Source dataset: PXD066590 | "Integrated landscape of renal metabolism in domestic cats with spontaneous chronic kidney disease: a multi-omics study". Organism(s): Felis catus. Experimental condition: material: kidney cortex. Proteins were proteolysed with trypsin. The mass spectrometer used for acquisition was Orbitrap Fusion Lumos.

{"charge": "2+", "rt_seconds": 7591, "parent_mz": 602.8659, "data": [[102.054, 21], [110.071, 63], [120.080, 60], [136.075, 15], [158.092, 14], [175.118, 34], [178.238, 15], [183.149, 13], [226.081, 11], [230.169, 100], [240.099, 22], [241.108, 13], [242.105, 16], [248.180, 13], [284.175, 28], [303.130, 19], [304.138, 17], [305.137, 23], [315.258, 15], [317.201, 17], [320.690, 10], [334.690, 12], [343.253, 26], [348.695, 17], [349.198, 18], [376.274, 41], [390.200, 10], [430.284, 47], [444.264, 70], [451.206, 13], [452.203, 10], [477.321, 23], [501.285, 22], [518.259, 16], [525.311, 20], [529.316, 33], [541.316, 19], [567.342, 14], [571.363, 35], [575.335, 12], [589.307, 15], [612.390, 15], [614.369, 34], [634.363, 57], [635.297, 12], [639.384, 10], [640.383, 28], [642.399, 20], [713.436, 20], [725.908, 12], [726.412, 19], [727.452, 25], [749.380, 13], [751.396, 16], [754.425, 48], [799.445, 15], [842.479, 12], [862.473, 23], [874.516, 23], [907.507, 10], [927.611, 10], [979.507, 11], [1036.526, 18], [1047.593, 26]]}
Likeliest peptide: [TMT6plex]-ILDVGFVGR
ID confidence: near certain, 98%
Theoretical neutral mass: 1203.7178 Da | Mass error: -0.5 ppm | Intensity explained: 28% | Species: Felis catus
Fragment annotation: y1 = 175.118, y6 = 634.363, y8 = 862.473, b1 = 343.253, b3 = 571.363, b5 = 727.452, b6 = 874.516, y1-NH3 = 158.092, a1 = 315.258, Imm-F = 120.080, tag ion = 230.169